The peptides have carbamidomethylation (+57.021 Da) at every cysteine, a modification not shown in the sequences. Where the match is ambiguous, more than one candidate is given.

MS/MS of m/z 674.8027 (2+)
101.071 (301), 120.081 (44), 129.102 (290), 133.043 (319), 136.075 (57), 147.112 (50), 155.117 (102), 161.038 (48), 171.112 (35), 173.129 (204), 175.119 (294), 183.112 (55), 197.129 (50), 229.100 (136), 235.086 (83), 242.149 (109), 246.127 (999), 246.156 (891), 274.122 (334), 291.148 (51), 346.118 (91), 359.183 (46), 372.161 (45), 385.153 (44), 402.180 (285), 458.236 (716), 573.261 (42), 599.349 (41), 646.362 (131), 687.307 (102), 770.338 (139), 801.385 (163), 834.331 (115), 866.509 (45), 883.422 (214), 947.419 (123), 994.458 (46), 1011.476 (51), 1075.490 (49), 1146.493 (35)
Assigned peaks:
mz,ion
175.119,y1 +R
246.156,y2 +A
458.236,y4 +PD
573.261,y5 +D
687.307,y6 +N
834.331,y7 +M[Oxidation]
947.419,y8 +L
1075.490,y9 +Q
274.122,b2 +CL
402.180,b3 +Q
770.338,y7-64
883.422,y8-64
385.153,b3-17
133.043,a1
246.127,a2
242.149,internal-LQ
101.071,immonium Q
Likeliest peptide: CLQLM[Oxidation]NDPDAR
Conf.: 99%
Next best: none
PTMs: oxidation on M5; Monoisotopic mass: 1347.5911 Da; Precursor error: -0.2 ppm; Explained intensity: 73%; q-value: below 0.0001; Source protein: Uncharacterized protein (PANT1444_LOCUS13076, A0A7S0EXK0); Location: 147-157; Organism: Phaeocystis antarctica; Precursor neutral mass: 1347.591 Da; Residues the ladder does not order: C1-L2, P8-D9

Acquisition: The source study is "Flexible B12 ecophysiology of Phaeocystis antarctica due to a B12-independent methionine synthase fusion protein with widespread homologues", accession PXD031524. Source organism: Phaeocystis antarctica. The proteins had been digested by trypsin. Source instrument: Q Exactive.